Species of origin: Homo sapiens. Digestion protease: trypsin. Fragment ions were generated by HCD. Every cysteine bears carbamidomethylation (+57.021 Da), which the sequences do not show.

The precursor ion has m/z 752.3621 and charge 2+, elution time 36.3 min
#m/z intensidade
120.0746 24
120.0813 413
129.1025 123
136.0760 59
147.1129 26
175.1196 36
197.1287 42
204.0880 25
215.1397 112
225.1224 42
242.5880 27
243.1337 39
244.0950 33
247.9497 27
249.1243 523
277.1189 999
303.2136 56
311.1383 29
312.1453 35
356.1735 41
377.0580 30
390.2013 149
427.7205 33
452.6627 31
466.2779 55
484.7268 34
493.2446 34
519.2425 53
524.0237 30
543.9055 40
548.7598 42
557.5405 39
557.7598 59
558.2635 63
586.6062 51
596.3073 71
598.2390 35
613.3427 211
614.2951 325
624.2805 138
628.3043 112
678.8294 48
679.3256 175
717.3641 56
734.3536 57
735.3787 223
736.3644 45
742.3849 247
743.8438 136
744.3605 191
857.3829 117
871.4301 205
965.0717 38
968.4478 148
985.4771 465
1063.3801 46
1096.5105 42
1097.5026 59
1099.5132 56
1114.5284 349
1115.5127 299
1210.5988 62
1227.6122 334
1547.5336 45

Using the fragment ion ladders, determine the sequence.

Taking the precursor at m/z 752.3621 with its charge of 2+, we get a neutral mass of 1502.710 Da.

Reading from the C-terminal end, the y series starts at water plus a proton (19.018):
y1 147.1129: +128.0951 = K
y2 303.2136: +156.1007 = R
y3 466.2779: +163.0643 = Y
y4 613.3427: +147.0648 = F
y5 742.3849: +129.0422 = E
y6 871.4301: +129.0452 = E
y7 985.4771: +114.0470 = N
y8 1114.5284: +129.0513 = E
y9 1227.6122: +113.0838 = L/I
Delta mass, final y ion to intact peptide (MH+): 276.10 = perhaps E + F (order unknown)

With a proton (1.007) as the starting point, the b ladder from the N-terminus reads:
b2 277.1189: +276.1116 = perhaps E + F (order unknown)
b3 390.2013: +113.0824 = L/I
b4 519.2425: +129.0412 = E

Combined: {276.1116}LENEEFYRK. These steps give only the mass of each gap. Any L could be I.

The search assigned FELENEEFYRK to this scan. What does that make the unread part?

276.1116: FE, 276.111 by calculation
Total: 1502.704 Da calculated, 1502.710 Da from the precursor.

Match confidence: 0.99
Peak annotations: y(1) = 147.1129 | y(2) = 303.2136 | y(3) = 466.2779 | y(4) = 613.3427 | y(5) = 742.3849 | y(6) = 871.4301 | y(7) = 985.4771 | y(7) 2+ = 493.2446 | y(8) = 1114.5284 | y(8) 2+ = 557.7598 | y(9) = 1227.6122 | y(9) 2+ = 614.2951 | y(10) 2+ = 678.8294 | b(2) = 277.1189 | b(3) = 390.2013 | b(4) = 519.2425 | y(1)-H2O = 129.1025 | y(4)-NH3 = 596.3073 | y(7)-NH3 = 968.4478 | y(7)-NH3 2+ = 484.7268 | y(8)-H2O = 1096.5105 | y(8)-NH3 = 1097.5026 | y(8)-H2O 2+ = 548.7598 | a(2) = 249.1243 | p-NH3 2+ = 743.8438 | EL-CO internal = 215.1397 | EL-H2O internal = 225.1224 | EL internal = 243.1337 | EN internal = 244.0950 | FY internal = 311.1383 | imm(F) = 120.0813 | imm(Y) = 136.0760 | y(8) 2+ 13C = 558.2635